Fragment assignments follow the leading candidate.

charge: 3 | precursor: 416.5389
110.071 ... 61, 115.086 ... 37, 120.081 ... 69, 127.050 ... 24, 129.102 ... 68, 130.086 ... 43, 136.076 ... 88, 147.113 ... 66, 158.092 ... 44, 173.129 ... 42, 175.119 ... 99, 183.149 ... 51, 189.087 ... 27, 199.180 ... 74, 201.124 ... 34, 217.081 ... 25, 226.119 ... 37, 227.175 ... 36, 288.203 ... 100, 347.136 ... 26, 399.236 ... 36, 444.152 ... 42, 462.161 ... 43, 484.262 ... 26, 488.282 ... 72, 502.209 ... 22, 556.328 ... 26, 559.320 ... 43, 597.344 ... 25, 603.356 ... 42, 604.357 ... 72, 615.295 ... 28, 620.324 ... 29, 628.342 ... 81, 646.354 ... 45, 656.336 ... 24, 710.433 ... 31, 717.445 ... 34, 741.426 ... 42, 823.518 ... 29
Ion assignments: nothing assigned
Proposed peptides: unknown
Measured neutral mass: 1246.595 Da

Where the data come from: The study covers Homo sapiens and Mus musculus. Mouse cerebellum lysed in 8 M urea, in-solution trypsin digestion, label-free nLC-ESI-MS/MS on Orbitrap Exploris 480; sacsin immunoprecipitation eluates from differentiated SH-SY5Y cells analysed on Q Exactive HF. Recorded for this sample: strain: C57BL/6; material: cerebellum; genotype: wild type; extract: whole tissue lysate (8 M urea); method: Orbitrap Exploris 480. The peptides result from digestion with trypsin. MS/MS fragmentation: HCD.